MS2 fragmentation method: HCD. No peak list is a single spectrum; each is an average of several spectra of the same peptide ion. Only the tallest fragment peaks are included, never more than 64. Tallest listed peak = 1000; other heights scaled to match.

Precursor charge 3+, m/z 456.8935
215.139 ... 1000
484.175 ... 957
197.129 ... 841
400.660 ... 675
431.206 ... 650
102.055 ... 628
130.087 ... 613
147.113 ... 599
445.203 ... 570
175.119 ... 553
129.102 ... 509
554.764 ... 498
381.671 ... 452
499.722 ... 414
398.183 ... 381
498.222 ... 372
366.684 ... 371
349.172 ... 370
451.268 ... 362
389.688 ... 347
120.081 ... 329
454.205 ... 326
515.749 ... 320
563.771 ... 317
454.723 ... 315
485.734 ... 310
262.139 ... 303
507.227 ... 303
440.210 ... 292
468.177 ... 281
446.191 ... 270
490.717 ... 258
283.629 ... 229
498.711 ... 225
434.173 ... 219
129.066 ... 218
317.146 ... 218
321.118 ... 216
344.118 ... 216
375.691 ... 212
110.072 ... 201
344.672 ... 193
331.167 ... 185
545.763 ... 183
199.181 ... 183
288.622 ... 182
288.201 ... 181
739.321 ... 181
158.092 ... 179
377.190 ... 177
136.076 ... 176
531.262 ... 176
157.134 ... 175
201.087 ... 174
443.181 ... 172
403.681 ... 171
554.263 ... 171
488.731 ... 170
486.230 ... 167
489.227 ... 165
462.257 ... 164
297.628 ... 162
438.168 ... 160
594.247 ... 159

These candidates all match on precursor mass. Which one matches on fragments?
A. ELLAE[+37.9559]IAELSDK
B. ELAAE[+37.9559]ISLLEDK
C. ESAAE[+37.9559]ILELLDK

A fits best. Matched b and y ion counts: 7 for A, 3 for B and 2 for C.

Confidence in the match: almost certain
Peak assignments:
m/z 147.11: y1
m/z 262.14: y2
m/z 349.17: y3
m/z 462.26: y4
m/z 507.23: y9++
m/z 563.77: y10++
m/z 594.25: b5
m/z 129.10: y1-H2O
m/z 130.09: y1-NH3
m/z 331.17: y3-H2O
m/z 498.22: y9-H2O++
m/z 498.71: y9-NH3++
m/z 554.76: y10-H2O++
m/z 102.06: a1
m/z 215.14: a2